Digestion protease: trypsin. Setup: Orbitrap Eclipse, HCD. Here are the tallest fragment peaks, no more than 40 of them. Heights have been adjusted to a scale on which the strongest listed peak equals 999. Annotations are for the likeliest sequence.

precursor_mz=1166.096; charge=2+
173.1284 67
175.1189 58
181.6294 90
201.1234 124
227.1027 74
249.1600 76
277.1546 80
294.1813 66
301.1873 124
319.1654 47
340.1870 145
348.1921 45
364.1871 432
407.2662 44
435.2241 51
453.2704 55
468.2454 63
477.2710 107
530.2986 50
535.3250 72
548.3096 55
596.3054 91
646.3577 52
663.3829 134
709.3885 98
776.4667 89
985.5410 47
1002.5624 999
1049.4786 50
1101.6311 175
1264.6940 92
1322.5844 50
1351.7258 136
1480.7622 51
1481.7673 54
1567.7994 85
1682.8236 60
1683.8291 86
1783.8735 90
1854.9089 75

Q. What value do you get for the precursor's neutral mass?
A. Subtract 1.00728 from the m/z and multiply the result by 2: 2330.177 Da.

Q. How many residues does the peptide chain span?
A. It has 20 residues.

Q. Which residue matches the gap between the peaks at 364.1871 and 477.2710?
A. The residue matching the gap of 113.0839 is leucine or isoleucine (L/I), residue mass 113.0841.

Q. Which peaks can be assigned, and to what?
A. 173.1284 -> a2, 201.1234 -> b2, 227.1027 -> internal PE, 277.1546 -> y2-NH3, 294.1813 -> y2, 340.1870 -> internal PEI, 348.1921 -> internal YIA, 364.1871 -> b3, 407.2662 -> y3, 468.2454 -> internal PEIQ, 477.2710 -> b4, 530.2986 -> b5-H2O, 535.3250 -> y4, 548.3096 -> b5, 596.3054 -> internal PEIQQ, 646.3577 -> y5-NH3, 663.3829 -> y5, 709.3885 -> internal PEIQQL, 776.4667 -> y6, 985.5410 -> y8-NH3, 1002.5624 -> y8, 1049.4786 -> b10-H2O, 1101.6311 -> y9, 1264.6940 -> y10, 1351.7258 -> y11, 1480.7622 -> y12, 1481.7673 -> y12 iso1, 1567.7994 -> y13, 1682.8236 -> y14, 1683.8291 -> y14 iso1, 1783.8735 -> y15, 1854.9089 -> y16

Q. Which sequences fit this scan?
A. SIYIATDSESYVPEIQQLFK
ID confidence: 99%

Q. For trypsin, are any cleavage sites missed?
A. It has none.

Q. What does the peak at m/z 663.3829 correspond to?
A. The ion y5 gives the peak at m/z 663.3829; it corresponds to the last 5 residues (QQLFK), charge 1+.

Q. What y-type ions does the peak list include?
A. y2, y3, y4, y5, y6, y8, y9, y10, y11, y12, y13, y14, y15 and y16.

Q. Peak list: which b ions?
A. b2, b3, b4 and b5.